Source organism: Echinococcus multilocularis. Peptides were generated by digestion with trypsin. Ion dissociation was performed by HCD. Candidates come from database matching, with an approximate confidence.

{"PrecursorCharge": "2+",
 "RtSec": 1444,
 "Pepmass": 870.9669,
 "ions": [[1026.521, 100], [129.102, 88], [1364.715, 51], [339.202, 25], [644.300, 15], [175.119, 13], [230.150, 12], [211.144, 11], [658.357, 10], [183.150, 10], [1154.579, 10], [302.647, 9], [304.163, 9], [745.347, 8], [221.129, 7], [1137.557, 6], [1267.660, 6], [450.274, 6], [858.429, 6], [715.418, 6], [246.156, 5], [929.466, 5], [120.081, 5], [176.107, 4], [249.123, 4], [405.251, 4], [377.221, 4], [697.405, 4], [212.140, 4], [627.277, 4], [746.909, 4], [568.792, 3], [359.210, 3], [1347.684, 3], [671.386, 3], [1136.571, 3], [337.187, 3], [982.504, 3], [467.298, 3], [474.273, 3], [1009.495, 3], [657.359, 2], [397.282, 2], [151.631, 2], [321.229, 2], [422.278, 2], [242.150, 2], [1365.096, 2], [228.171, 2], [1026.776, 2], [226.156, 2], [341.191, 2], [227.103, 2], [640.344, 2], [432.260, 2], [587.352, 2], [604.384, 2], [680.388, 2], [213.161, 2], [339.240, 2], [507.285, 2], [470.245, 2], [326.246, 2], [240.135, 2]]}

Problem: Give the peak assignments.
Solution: {"175.119": "y1", "304.163": "y2", "644.300": "y5", "745.347": "y6", "858.429": "y7", "929.466": "y8", "1026.521": "y9", "1154.579": "y10", "1267.660": "y11", "1364.715": "y12", "746.909": "y13++", "249.123": "b2", "377.221": "b3", "474.273": "b4", "587.352": "b5", "715.418": "b6", "627.277": "y5-NH3", "1009.495": "y9-NH3", "1136.571": "y10-H2O", "1137.557": "y10-NH3", "568.792": "y10-H2O++", "1347.684": "y12-NH3", "359.210": "b3-H2O", "697.405": "b6-H2O", "221.129": "a2", "183.150": "int. PL-CO", "211.144": "int. PL", "212.140": "int. TK-H2O", "226.156": "int. KP", "230.150": "int. TK", "242.150": "int. LQ", "339.202": "int. PLQ", "339.240": "int. KPL", "467.298": "int. KPLQ", "120.081": "Imm-F"}

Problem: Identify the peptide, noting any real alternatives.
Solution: FTKPLQPALTPNEER - 99%

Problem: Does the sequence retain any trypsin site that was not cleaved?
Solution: The peptide contains none.

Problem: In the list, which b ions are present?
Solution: b2, b3, b4, b5 and b6.

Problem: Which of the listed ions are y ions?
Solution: y1, y2, y5, y6, y7, y8, y9, y10, y11, y12 and y13.